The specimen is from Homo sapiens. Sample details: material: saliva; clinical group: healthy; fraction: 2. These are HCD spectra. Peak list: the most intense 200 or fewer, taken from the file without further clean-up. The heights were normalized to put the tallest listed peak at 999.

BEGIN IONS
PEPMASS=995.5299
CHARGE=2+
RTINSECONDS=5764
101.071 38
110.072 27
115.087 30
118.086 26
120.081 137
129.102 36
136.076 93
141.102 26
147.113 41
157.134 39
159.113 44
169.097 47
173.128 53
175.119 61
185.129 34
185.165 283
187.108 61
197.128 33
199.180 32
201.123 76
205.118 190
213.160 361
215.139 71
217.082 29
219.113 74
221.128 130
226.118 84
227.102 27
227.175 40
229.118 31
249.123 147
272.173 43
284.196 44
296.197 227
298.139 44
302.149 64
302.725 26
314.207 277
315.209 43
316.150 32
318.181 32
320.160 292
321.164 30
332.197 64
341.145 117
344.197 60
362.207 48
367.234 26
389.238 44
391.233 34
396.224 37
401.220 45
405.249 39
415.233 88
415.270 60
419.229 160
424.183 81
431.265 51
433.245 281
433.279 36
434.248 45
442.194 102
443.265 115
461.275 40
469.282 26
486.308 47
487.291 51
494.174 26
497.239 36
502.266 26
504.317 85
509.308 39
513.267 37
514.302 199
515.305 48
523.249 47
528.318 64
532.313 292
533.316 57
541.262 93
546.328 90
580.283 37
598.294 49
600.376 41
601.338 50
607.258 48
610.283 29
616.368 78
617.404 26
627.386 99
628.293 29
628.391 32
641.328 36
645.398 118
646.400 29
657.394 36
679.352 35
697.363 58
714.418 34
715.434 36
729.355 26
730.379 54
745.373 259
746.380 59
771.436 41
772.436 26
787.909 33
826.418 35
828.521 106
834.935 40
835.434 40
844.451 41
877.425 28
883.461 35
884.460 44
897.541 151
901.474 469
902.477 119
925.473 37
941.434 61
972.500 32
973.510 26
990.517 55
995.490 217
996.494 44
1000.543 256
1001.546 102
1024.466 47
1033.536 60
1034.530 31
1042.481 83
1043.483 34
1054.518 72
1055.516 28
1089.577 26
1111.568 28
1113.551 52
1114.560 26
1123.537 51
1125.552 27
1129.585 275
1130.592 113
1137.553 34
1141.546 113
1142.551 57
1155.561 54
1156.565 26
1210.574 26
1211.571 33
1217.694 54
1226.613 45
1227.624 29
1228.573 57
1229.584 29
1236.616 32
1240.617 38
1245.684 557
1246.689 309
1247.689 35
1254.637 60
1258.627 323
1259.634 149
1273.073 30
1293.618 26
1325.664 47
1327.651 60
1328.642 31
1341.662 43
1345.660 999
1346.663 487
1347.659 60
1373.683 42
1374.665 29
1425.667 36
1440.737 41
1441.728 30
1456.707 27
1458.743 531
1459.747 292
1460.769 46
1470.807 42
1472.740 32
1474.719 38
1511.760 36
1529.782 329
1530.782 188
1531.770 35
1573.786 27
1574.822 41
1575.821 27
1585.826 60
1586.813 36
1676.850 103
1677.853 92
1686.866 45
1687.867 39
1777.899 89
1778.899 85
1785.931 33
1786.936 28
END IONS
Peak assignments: 1345.660 y12, 1245.684 b11, 1458.743 y13, 1346.663 y12 isotope, 901.474 y8, 213.160 b2, 1529.782 y14, 1258.627 y11, 1246.689 b11 isotope, 532.313 b5, 1459.747 y13 isotope, 320.160 int TFA, 185.165 a2, 433.245 int LTFA, 314.207 b3, 1129.585 y10, 745.373 y7, 1000.543 y9, 296.197 b3-H2O, 514.302 b5-H2O, 205.118 y2, 1530.782 y14 isotope, 419.229 int FALS, 1259.634 y11 isotope, 249.123 int TF, 120.081 immonium F, 221.128 int TF-CO, 902.477 y8 isotope, 645.398 b6, 341.145 int PQD, 443.265 b4-H2O, 1130.592 y10 isotope, 1676.850 y15, 442.194 int PQDT, 1001.546 y9 isotope, 627.386 b6-H2O, 541.262 int PQDTV, 1677.853 y15 isotope, 1777.899 y16, 504.317 a5, 1778.899 y16 isotope, 226.118 int PQ, 201.123 int LS, 219.113 int FA, 215.139 int LT, 332.197 int FAL, 302.149 int TFA-H2O, 187.108 y2-H2O, 344.197 int LTF-H2O, 1327.651 y12-H2O, 1585.826 b14, 1347.659 y12 2nd isotope, 746.380 y7 isotope, 533.316 b5 isotope, 990.517 b9, 1217.694 a11, 173.128 int LS-CO, 515.305 b5-H2O isotope, 362.207 int LTF, 434.248 int LTFA isotope, 1686.866 b15, 298.139 int DTV-H2O, 315.209 b3 isotope, 1470.807 b13, 1440.737 y13-H2O, 834.935 b15-H2O++, 461.275 b4, 835.434 b15-H2O++ isotope, 157.134 int AL-CO, 1687.867 b15 isotope, 101.071 immonium Q, 1240.617 y11-H2O, 1511.760 y14-H2O, 433.279 a4, 883.461 y8-H2O, 1247.689 b11 2nd isotope, 185.129 int AL, 714.418 b7-H2O, 197.128 int LT-H2O, 1785.931 b16, 628.391 b6-H2O isotope, 316.150 int DTV, 972.500 b9-H2O, 229.118 int EV, 321.164 int TFA isotope, 217.082 int SE, 646.400 b6 isotope, 628.293 int PQDTVS, 1786.936 b16 isotope, 1111.568 y10-H2O, 118.086 y1, 973.510 b9-H2O isotope, 617.404 a6, 1089.577 b10
Top candidate: VLTFALSEEVRPQDTVSV (confident, 99%)
Theoretical neutral mass: 1989.0419 Da
Precursor error: +1.7 ppm
Matched intensity: 71%
Species: Homo sapiens
Precursor neutral mass: 1989.045 Da